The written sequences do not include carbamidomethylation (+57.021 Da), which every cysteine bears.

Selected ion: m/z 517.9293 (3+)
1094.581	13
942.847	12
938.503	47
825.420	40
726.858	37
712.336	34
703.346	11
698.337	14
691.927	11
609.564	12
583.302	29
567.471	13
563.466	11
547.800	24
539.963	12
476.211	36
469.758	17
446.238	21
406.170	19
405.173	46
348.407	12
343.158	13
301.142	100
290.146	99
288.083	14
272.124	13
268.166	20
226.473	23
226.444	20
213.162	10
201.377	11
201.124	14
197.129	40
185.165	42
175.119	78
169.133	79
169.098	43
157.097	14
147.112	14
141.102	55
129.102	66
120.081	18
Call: VGDDAGVLLEHGVDR, 99%
Formula: C65H106N20O24; Calculated mass: 1550.7689 Da; Precursor mass error: -1.8 ppm; Matched intensity: 47%; Backbone bonds with an ion: 10 of 14; Neutral mass: 1550.766 Da
Peak identities:
129.102: a2
157.097: b2
175.119: y1
185.165: int VL-CO
213.162: int VL
272.124: b3
288.083: int GDD
290.146: y2
343.158: int DAGV
446.238: y4
469.758: y8(2+)
547.800: y10(2+)
698.337: y13(2+)
712.336: y6
726.858: y14(2+)
825.420: y7
938.503: y8
1094.581: y10

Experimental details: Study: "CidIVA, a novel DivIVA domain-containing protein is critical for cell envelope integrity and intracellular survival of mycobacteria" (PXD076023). Conditions of this sample: organism: Mycobacterium smegmatis; material: cell lysate immunoprecipitate; treatment: anti-FLAG pull-down; time: 12 h growth. Digestion protease: trypsin. The mass spectrometer used was orbitrap, with HCD as the fragmentation method.